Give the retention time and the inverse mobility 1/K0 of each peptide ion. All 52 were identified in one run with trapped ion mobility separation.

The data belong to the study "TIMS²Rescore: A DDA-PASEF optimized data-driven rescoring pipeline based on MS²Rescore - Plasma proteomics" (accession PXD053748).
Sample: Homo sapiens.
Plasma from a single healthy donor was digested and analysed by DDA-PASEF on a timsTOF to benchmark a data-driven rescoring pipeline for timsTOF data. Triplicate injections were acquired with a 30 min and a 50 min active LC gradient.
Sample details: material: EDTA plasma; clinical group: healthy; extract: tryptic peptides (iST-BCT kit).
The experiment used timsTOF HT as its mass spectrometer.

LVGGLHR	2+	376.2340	11.7	0.734
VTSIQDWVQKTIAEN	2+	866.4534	31.3	1.070
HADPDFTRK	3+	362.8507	8.9	0.680
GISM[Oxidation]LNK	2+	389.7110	11.7	0.724
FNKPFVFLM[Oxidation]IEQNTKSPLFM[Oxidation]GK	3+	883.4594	30.9	1.008
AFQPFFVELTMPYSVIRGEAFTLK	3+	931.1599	33.6	1.020
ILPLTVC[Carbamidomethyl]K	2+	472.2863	23.5	0.793
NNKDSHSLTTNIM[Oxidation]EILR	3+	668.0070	26.5	0.851
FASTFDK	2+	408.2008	15.4	0.723
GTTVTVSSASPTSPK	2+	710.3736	14.9	0.983
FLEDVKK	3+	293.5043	13.9	0.677
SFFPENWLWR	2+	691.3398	32.7	0.958
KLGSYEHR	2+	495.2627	7.5	0.825
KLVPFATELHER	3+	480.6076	20.9	0.804
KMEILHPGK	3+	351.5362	13.4	0.730
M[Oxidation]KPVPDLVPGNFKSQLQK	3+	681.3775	22.5	0.980
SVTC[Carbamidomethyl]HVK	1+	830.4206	6.5	1.148
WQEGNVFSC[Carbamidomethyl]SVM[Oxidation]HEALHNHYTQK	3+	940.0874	20.8	1.075
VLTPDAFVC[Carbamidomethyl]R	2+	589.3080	25.4	0.900
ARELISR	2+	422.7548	10.8	0.771
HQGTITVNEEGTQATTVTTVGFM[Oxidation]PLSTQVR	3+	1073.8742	26.9	1.104
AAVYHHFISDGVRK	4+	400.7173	14.1	0.720
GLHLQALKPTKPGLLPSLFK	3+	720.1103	28.5	0.943
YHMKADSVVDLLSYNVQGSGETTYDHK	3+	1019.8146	26.9	1.106
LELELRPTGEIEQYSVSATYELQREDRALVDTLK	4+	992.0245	31.7	1.130
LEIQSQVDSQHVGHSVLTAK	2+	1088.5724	20.0	1.238
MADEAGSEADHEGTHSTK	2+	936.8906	8.1	1.121
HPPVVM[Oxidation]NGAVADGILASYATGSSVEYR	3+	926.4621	27.7	0.988
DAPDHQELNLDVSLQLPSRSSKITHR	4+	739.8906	24.6	0.964
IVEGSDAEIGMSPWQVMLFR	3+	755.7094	33.2	0.945
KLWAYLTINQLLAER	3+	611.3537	32.1	0.853
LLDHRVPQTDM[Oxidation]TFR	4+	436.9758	17.3	0.724
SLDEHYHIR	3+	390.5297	13.2	0.732
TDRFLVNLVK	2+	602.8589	25.5	0.945
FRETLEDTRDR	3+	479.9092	12.3	0.778
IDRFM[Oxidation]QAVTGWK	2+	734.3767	21.6	1.008
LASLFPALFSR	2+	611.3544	32.8	0.901
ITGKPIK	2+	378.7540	8.2	0.774
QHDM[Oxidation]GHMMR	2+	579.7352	7.1	0.880
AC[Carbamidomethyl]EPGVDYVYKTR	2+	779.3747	18.2	1.029
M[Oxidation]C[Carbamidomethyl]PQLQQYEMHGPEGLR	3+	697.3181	21.8	0.922
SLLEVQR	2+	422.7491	22.1	0.791
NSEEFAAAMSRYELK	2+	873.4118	25.2	1.142
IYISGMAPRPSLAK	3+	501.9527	22.5	0.883
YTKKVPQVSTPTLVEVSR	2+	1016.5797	20.9	1.185
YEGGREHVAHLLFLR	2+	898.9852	22.7	1.090
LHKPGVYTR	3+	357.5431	9.5	0.705
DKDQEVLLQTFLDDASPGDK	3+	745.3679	31.7	0.889
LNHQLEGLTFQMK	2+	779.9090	24.9	1.035
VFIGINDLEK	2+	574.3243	27.5	0.921
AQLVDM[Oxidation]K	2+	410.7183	10.9	0.785
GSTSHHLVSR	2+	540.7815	6.9	0.842